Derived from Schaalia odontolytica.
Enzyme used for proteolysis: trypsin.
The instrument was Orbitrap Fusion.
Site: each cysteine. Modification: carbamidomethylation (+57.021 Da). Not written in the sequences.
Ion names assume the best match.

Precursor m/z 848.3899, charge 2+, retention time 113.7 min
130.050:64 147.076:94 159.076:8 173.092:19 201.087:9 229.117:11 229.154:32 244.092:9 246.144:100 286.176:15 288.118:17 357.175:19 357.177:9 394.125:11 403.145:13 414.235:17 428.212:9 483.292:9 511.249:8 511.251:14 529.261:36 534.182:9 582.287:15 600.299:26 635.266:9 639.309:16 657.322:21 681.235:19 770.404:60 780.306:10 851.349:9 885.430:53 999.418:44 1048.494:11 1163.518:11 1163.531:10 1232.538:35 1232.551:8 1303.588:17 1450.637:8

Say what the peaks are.
m/z 130.050: y1-NH3
m/z 147.076: y1
m/z 159.076: int(SA)
m/z 173.092: b2
m/z 201.087: int(AE)
m/z 229.117: y2-NH3
m/z 244.092: int(QD)
m/z 246.144: y2
m/z 286.176: b3
m/z 288.118: int(SAE)
m/z 357.177: y3-H2O
m/z 394.125: int(DYD)
m/z 403.145: int(DSAE)
m/z 414.235: b4
m/z 428.212: y4-H2O
m/z 511.251: b5-H2O
m/z 529.261: b5
m/z 582.287: b6-H2O
m/z 600.299: b6
m/z 639.309: b7-H2O
m/z 657.322: b7
m/z 770.404: b8
m/z 885.430: b9
m/z 1048.494: b10
m/z 1163.518: b11
m/z 1232.538: b12-H2O
m/z 1303.588: b13-H2O
m/z 1450.637: b14

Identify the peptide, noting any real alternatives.
TALQDAGIDYDSAEVQ, probability 0.99